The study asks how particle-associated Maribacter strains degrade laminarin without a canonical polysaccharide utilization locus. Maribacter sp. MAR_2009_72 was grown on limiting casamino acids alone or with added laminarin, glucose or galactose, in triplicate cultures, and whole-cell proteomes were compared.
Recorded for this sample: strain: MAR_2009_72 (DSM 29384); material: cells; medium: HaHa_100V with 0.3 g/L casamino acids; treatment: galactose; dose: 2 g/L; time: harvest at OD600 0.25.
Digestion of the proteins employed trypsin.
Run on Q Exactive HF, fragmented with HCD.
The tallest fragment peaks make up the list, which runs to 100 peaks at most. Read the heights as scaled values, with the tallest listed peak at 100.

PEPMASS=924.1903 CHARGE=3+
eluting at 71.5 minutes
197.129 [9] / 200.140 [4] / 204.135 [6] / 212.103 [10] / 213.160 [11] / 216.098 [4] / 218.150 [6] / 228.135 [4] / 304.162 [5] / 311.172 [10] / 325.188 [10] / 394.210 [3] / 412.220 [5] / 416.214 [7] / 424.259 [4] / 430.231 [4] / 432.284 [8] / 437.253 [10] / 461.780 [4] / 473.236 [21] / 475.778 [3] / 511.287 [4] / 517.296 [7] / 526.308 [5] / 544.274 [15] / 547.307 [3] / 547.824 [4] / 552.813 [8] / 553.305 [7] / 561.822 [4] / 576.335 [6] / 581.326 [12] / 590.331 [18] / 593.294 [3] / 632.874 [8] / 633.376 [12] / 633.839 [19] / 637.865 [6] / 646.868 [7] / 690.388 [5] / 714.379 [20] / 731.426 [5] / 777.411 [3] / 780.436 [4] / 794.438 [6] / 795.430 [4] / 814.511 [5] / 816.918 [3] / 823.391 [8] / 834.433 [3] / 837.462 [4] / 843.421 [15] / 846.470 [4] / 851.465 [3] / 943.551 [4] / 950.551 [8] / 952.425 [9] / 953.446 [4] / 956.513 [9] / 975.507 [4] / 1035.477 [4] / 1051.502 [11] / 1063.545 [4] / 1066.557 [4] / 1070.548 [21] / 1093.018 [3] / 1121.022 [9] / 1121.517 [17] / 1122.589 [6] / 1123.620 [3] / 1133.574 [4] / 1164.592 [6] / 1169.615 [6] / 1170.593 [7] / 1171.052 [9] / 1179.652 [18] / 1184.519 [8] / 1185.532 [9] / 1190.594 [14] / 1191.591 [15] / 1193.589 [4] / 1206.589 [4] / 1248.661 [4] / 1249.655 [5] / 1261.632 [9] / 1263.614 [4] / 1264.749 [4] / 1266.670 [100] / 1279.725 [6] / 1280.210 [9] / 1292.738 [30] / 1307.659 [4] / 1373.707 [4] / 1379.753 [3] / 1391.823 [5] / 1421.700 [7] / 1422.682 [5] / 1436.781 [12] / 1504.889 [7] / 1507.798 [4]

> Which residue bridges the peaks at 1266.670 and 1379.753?
The residue mass of leucine or isoleucine (L/I) is 113.084, which matches the gap of 113.083.

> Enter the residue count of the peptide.
It contains 28 residues.

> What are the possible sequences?
VIPPNKPVFGLTAGLPVNLEGLAGPN(deam)GK, high

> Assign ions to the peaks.
204.135 [y2], 213.160 [b2], 311.172 [PVN internal], 416.214 [y4], 437.253 [PPNK internal], 473.236 [y5], 544.274 [y6], 633.376 [PPNKPV internal], 633.839 [y13++], 690.388 [y14++], 714.379 [y8], 843.421 [y9], 956.513 [y10], 1070.548 [y11], 1169.615 [y12], 1248.661 [y13-H2O], 1249.655 [y13-H2O isotope], 1266.670 [y13], 1379.753 [y14], 1436.781 [y15], 1504.889 [b15]

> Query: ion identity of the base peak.
The peak at m/z 1266.670 is y13: the last 13 residues (PVNLEGLAGPNGK), charge 1+.

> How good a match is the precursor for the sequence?
Calculated m/z 924.1882 implies an error of +2.2 ppm.